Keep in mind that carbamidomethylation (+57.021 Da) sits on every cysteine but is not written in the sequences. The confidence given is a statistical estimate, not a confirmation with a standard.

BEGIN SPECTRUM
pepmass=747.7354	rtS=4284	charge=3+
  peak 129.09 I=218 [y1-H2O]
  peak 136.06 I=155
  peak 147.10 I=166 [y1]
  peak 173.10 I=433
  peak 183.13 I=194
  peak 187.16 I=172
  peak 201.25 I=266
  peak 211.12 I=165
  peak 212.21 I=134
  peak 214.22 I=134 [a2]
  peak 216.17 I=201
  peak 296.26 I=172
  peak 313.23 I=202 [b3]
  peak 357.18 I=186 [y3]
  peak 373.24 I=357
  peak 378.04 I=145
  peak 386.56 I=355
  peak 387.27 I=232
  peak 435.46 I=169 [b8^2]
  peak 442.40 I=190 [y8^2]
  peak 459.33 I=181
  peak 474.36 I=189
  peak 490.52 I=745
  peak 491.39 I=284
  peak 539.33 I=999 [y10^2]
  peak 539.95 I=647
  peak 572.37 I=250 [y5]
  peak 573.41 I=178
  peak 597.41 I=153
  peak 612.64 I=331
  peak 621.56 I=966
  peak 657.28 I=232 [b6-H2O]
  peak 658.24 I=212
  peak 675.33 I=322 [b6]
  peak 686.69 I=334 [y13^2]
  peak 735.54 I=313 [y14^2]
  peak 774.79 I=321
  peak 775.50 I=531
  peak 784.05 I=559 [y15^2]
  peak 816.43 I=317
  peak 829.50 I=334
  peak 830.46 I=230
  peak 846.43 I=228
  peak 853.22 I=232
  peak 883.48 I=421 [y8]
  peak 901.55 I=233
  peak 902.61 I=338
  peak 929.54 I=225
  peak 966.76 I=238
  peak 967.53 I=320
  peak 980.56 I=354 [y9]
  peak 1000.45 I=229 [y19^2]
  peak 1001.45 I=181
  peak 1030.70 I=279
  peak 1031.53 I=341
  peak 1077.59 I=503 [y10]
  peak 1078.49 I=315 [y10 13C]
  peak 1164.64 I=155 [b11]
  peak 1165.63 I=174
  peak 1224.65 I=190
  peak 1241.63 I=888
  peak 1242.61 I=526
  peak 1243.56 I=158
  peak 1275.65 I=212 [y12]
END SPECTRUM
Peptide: QIASQFPPPPTPPPVDSQPLK
Estimated confidence: firm
Modified residues: none; Chemical formula: C104H161N25O30; Theoretical neutral mass: 2240.1841 Da; Bond coverage: 12 of 20; Protein's organism: Mus musculus

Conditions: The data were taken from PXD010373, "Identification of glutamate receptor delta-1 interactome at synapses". Taxon: Mus musculus. Experimental condition: strain: Swiss; material: brain synaptic membrane fraction; time: postnatal day 15; extract: immunoprecipitation, on-bead tryptic digest. Peptides were produced with trypsin as the protease. Acquisition: HCD on Orbitrap Fusion Lumos. Fragment m/z values are accurate only to about 0.5.